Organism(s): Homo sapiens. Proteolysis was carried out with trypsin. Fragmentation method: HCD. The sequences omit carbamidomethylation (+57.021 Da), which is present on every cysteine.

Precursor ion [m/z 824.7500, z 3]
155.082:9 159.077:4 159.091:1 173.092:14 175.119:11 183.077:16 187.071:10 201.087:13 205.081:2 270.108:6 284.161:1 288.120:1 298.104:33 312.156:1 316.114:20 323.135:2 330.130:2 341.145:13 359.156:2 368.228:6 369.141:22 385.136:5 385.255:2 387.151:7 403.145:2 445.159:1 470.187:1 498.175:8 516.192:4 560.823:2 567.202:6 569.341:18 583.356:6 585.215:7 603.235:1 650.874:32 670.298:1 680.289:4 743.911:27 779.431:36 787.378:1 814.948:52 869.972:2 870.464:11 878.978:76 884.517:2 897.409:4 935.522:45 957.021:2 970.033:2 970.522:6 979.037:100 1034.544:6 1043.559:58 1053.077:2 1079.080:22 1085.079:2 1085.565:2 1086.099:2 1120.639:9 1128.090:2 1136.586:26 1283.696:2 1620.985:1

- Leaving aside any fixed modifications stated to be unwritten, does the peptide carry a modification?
  No, nothing to report.

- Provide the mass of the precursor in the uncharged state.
  It comes to 2471.228 Da, via (m/z − 1.00728) × 3.

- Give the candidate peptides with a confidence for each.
  EADAESLQAAWYPRTSLPTPLR - 90%

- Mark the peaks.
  [(159.077, "internal-AD-CO"), (159.091, "W immonium"), (173.092, "a2"), (175.119, "y1"), (183.077, "b2-H2O"), (187.071, "internal-AD"), (201.087, "b2"), (288.120, "a3"), (298.104, "b3-H2O"), (316.114, "b3"), (359.156, "a4"), (368.228, "y3-NH3"), (369.141, "b4-H2O"), (385.255, "y3"), (387.151, "b4"), (403.145, "internal-DAES"), (516.192, "b5"), (560.823, "y10-NH3^2+"), (569.341, "y10^2+"), (583.356, "y5"), (585.215, "b6-H2O"), (650.874, "y11^2+"), (743.911, "y12^2+"), (779.431, "y13^2+"), (814.948, "y14^2+"), (869.972, "y15-H2O^2+"), (870.464, "y15-NH3^2+"), (878.978, "y15^2+"), (884.517, "y8"), (935.522, "y16^2+"), (970.033, "y17-H2O^2+"), (970.522, "y17-NH3^2+"), (979.037, "y17^2+"), (1034.544, "y18-H2O^2+"), (1043.559, "y18^2+"), (1079.080, "y19^2+"), (1120.639, "y10-NH3"), (1136.586, "y20^2+")]

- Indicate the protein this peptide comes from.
  8-oxo-dGDP phosphatase NUDT18 (NUDT18, Q6ZVK8), residues 134 to 155.